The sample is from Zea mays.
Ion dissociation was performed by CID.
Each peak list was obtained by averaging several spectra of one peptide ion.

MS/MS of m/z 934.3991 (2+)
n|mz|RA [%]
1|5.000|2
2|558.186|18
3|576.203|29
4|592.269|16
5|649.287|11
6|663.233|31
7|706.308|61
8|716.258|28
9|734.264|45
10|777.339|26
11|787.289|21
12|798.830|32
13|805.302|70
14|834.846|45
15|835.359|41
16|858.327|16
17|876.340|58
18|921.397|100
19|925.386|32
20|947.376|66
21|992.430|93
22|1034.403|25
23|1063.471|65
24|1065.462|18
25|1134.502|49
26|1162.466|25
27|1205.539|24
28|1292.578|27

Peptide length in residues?
Residue count: 21.

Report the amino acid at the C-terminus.
Lysine, i.e. K.

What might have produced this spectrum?
AEAGSC[+57.0215]SAAAASGAGGC[+57.0215]DAVK (99%)

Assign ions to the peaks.
b6-H2O	558.186
b6	576.203
y5	592.269
y6	649.287
b7	663.233
y7	706.308
b8-H2O	716.258
b8	734.264
y8	777.339
b9-H2O	787.289
y18²⁺	798.830
b9	805.302
b10-H2O	858.327
b10	876.340
y10	921.397
parent-H2O²⁺	925.386
b11	947.376
y11	992.430
b12	1034.403
y12	1063.471
y13	1134.502
b14	1162.466
y14	1205.539
y15	1292.578

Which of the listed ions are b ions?
b6, b7, b8, b9, b10, b11, b12 and b14.

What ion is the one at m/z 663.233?
The annotation at m/z 663.233 is b7, which stands for the first 7 residues (AEAGSCS), charge 1+.

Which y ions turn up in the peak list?
y5, y6, y7, y8, y10, y11, y12, y13, y14, y15 and y18.